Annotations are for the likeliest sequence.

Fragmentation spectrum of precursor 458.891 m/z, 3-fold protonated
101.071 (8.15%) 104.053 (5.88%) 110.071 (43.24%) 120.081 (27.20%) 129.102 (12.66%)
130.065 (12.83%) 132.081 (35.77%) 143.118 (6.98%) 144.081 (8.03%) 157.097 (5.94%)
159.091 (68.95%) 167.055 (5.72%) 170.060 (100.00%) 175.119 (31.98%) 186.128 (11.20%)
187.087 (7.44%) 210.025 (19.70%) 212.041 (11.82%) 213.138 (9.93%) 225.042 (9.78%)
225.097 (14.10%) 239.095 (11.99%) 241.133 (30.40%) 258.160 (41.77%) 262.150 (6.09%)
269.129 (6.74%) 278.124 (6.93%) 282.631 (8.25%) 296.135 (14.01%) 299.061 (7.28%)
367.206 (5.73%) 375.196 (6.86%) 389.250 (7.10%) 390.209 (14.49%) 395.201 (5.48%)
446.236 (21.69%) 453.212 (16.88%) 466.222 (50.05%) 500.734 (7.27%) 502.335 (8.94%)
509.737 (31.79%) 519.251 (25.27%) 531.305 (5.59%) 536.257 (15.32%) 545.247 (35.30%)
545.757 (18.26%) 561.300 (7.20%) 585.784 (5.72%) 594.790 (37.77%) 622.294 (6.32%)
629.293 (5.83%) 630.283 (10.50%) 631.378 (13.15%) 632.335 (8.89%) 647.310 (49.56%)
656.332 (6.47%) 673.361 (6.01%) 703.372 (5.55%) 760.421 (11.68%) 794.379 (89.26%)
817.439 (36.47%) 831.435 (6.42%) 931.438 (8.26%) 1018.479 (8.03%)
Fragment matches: y1 +R = 175.119, y2 +S = 262.150, y3 +Q = 390.209, y4 +E = 519.251, y5 +Q = 647.310, y6 +F = 794.379, y7 +H = 931.438, y7++ = 466.222, y8++ +S = 509.737, y10++ +VA = 594.790, y5-H2O = 629.293, y5-NH3 = 630.283, y8-H2O++ = 500.734, y9-H2O++ = 536.257, y10-H2O++ = 585.784, a2 = 258.160, precursor-NH3+++ = 453.212, internal SH = 225.097, internal ASH-H2O = 278.124, internal ASH = 296.135, internal VASH = 395.201, immonium Q = 101.071, immonium H = 110.071, immonium F = 120.081, immonium W = 159.091
Leading candidate: WVASHFQEQSR 0.99
Modified residues: none
Matched intensity: 53%
Cleavages seen: 9 of 10
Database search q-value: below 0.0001
Protein: L-ornithine N(5)-monooxygenase (pvdA, Q51548)
Stretches of unproven order: V2-A3
Probably co-isolated: KSTPFAAQVAAER, charge 3, m/z 459.25; its peaks: y3 = 375.196, y4 = 446.236, b5 = 561.300, b6 = 632.335, y6 = 673.361, b7 = 703.372, b8 = 831.435

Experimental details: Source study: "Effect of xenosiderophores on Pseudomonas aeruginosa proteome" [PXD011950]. Sample species: Pseudomonas aeruginosa PAO1. Sample conditions: strain: PAO1; material: cell lysate; medium: iron-starvation medium. Proteins were subjected to digestion with trypsin. Which instrument? Q Exactive.